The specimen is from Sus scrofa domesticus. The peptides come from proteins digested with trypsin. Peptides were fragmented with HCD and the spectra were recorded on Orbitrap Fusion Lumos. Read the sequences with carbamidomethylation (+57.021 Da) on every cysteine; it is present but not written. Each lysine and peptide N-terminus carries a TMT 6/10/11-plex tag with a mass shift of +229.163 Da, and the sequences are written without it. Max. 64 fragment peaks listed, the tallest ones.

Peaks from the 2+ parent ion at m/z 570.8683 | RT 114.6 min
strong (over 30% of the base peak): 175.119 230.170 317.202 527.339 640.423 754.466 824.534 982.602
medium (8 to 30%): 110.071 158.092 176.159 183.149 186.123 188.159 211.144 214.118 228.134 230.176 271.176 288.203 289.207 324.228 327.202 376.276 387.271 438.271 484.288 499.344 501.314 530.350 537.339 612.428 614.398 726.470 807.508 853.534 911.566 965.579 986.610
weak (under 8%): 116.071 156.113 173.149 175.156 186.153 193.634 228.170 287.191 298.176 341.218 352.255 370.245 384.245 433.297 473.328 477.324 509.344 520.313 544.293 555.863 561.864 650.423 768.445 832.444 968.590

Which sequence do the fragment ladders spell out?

In neutral form, the 2+ precursor at m/z 570.8683 has a mass of 1139.722 Da.

Take water plus a proton (19.018) as the start and read the y series from the C-terminus:
y1 175.119: +156.101 = R
y2 288.203: +113.084 = L/I
y3 387.271: +99.068 = V
y4 501.314: +114.043 = N
y5 614.398: +113.084 = L/I
y7 824.534: +210.136 = a gap consistent with L/I + P
From the last y ion to the whole peptide (MH+): 316.20 = S with the terminal +229.16

b series | from N-terminus | start H+ (1.007):
b1 317.202: +316.195 = S with the terminal +229.16
b3 527.339: +210.137 = a gap consistent with L/I + P
b4 640.423: +113.084 = L/I
b5 754.466: +114.043 = N
b6 853.534: +99.068 = V
Gap between the last b ion and the whole peptide (MH+, less water): 269.18 = a gap consistent with L/I + R

These singly charged ions give only part of the sequence: S<gap 210.137>LNVLR. Mass does not tell L from I, so L stands for either.

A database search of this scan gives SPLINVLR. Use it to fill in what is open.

Gap 210.137 -> PL (210.137)
Calculated mass 1139.723 Da; observed 1139.722 Da.

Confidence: very high, 99%
Peak labels: 158.09: y1-NH3 | 175.12: y1 | 183.15: internal-PL-CO | 186.12: internal-NV-CO | 211.14: internal-PL | 214.12: internal-NV | 228.13: internal-IN | 230.17: tag ion | 271.18: y2-NH3 | 288.20: y2 | 289.21: a1 | 317.20: b1 | 324.23: internal-PLI | 327.20: internal-INV | 341.22: internal-LIN | 370.25: y3-NH3 | 387.27: y3 | 438.27: internal-PLIN | 484.29: y4-NH3 | 499.34: a3 | 501.31: y4 | 527.34: b3 | 537.34: internal-PLINV | 561.86: precursor-H2O 2+ | 612.43: a4 | 614.40: y5 | 640.42: b4 | 650.42: internal-PLINVL | 726.47: a5 | 754.47: b5 | 807.51: y7-NH3 | 824.53: y7 | 853.53: b6